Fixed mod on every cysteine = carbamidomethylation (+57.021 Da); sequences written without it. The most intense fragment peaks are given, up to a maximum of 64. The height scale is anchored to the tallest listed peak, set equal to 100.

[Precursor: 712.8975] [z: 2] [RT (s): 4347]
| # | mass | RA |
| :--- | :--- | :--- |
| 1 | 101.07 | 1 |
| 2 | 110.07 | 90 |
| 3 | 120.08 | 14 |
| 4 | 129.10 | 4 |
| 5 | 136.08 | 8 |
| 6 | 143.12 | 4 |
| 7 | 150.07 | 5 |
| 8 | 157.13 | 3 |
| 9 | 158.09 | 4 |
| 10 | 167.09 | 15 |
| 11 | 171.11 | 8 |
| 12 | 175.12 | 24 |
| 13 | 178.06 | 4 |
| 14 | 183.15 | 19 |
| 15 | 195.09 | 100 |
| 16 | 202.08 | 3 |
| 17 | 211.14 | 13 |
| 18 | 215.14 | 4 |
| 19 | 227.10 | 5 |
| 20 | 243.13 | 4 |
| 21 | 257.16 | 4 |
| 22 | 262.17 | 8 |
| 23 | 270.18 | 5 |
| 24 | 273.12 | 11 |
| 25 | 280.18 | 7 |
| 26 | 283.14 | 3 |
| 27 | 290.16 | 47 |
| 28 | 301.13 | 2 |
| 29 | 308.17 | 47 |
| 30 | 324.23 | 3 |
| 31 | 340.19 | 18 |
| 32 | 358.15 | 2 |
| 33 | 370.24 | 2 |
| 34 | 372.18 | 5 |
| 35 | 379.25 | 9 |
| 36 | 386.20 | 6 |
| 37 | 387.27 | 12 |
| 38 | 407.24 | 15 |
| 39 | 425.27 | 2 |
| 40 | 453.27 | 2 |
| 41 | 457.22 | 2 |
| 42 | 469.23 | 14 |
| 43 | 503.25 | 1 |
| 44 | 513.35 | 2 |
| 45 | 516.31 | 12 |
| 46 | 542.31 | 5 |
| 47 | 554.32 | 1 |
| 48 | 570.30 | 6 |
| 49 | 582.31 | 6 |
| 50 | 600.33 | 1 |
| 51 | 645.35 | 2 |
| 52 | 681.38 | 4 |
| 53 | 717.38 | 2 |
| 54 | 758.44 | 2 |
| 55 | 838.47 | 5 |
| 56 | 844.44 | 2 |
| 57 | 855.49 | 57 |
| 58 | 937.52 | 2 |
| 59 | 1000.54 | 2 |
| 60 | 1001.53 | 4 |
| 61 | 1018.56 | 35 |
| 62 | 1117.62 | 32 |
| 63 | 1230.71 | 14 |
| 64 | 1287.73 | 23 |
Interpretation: HGIVYPLEELVR, 99%
Elemental formula: C66H105N17O18
Theoretical neutral mass: 1423.7823 Da
Precursor mass error: -1.3 ppm
Explained intensity: 89%
Protein: Low specificity L-threonine aldolase (GLY1, P37303)
Peaks accounted for:
175.12  y1
387.27  y3
516.31  y4
645.35  y5
758.44  y6
855.49  y7
1018.56  y8
1117.62  y9
1230.71  y10
1287.73  y11
195.09  b2
308.17  b3
407.24  b4
570.30  b5
158.09  y1-17
257.16  y2-17
370.24  y3-17
838.47  y7-17
1000.54  y8-18
1001.53  y8-17
290.16  b3-18
167.09  a2
280.18  a3
379.25  a4
542.31  a5
143.12  int. GI-28
171.11  int. GI
183.15  int. PL-28
211.14  int. PL
215.14  int. LE-28
243.13  int. LE
270.18  int. GIV
340.19  int. PLE
372.18  int. LEE
469.23  int. PLEE
503.25  int. YPLE
582.31  int. PLEEL
681.38  int. PLEELV
110.07  imm H
136.08  imm Y

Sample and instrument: organism=Saccharomyces cerevisiae. Baker's yeast strains (wild type, RPN4 deletion, and reduced-proteasome PRE1 promoter mutant) were exposed briefly to ethanol. The proteomes were compared to see how the ubiquitin-proteasome system and Rpn4 shape the ethanol stress response. Sample conditions: medium: YPD. Enzyme used for proteolysis: trypsin. Acquisition instrument: Q Exactive HF.